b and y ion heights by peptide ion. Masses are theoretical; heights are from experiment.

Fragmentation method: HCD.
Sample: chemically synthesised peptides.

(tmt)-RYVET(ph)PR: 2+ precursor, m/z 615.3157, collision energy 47
* 175.119 : 720 (y1+)
* 272.172 : 1000 (y2+)
* 386.271 : 170 (b1+)
* 389.226 : 40 (b4++)
* 549.335 : 80 (b2+)
* 648.403 : 100 (b3+)
* 777.446 : 70 (b4+)

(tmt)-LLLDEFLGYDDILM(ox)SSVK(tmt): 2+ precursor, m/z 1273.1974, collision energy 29
* 343.254 : 510 (b1+)
* 376.276 : 760 (y1+)
* 456.338 : 520 (b2+)
* 475.344 : 200 (y2+)
* 562.376 : 240 (y3+)
* 569.422 : 410 (b3+)
* 649.408 : 300 (y4+)
* 684.449 : 1000 (b4+)
* 796.444 : 140 (y5+)
* 813.492 : 530 (b5+)
* 909.528 : 160 (y6+)
* 960.560 : 660 (b6+)
* 1022.612 : 200 (y7+)
* 1073.644 : 860 (b7+)
* 1130.666 : 290 (b8+)
* 1137.639 : 220 (y8+)
* 1252.666 : 150 (y9+)
* 1293.729 : 180 (b9+)
* 1408.756 : 620 (b10+)
* 1415.729 : 80 (y10+)
* 1472.750 : 320 (y11+)
* 1523.783 : 380 (b11+)
* 1585.834 : 140 (y12+)
* 1636.867 : 150 (b12+)
* 1732.903 : 100 (y13+)
* 1749.951 : 90 (b13+)
* 1861.945 : 130 (y14+)
* 1976.972 : 30 (y15+)

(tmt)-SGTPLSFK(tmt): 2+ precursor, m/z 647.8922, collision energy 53
* 317.202 : 870 (b1+)
* 374.224 : 1000 (b2+)
* 376.276 : 500 (y1+)
* 475.271 : 790 (b3+)
* 523.344 : 200 (y2+)
* 572.324 : 20 (b4+)
* 610.376 : 230 (y3+)
* 685.408 : 90 (b5+)
* 723.460 : 50 (y4+)
* 772.440 : 30 (b6+)
* 820.513 : 60 (y5+)

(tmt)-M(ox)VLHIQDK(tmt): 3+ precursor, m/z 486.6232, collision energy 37
* 246.155 : 10 (y2++)
* 310.184 : 40 (y3++)
* 363.712 : 270 (b4++)
* 366.726 : 20 (y4++)
* 376.276 : 560 (y1+)
* 377.206 : 80 (b1+)
* 420.254 : 30 (b5++)
* 435.256 : 120 (y5++)
* 476.274 : 280 (b2+)
* 484.283 : 20 (b6++)
* 491.303 : 530 (y2+)
* 491.798 : 20 (y6++)
* 541.332 : 20 (y7++)
* 589.358 : 520 (b3+)
* 619.361 : 1000 (y3+)
* 726.417 : 130 (b4+)
* 732.445 : 370 (y4+)
* 869.504 : 50 (y5+)